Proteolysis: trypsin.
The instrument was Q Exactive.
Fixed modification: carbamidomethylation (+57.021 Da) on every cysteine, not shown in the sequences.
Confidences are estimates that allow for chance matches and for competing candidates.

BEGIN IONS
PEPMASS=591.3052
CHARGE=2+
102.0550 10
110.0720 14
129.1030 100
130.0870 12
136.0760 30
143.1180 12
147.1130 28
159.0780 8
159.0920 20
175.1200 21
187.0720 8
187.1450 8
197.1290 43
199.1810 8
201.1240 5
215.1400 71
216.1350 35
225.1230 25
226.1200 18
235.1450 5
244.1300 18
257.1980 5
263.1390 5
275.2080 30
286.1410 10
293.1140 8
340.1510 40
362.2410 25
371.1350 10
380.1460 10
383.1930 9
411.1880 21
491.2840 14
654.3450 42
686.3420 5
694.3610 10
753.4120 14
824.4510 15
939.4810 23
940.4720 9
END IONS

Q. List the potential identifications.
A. ELDAVYESKK - confident, 99%

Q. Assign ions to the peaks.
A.
102.0550: a1
129.1030: y1-H2O
130.0870: y1-NH3
136.0760: imm. Y
147.1130: y1
159.0780: DA-CO internal
187.0720: DA internal
215.1400: a2
216.1350: SK internal
225.1230: b2-H2O
235.1450: VY-CO internal
257.1980: y2-H2O
263.1390: VY internal
275.2080: y2
286.1410: DAV internal
293.1140: YE internal
340.1510: b3-H2O
362.2410: y3
380.1460: YES internal
411.1880: b4-H2O
491.2840: y4
654.3450: y5
753.4120: y6
824.4510: y7
939.4810: y8

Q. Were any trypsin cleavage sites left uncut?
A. The enzyme failed to cut after K9, giving a count of 1.

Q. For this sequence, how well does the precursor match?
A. A theoretical m/z of 591.3061 puts the error at -1.5 ppm.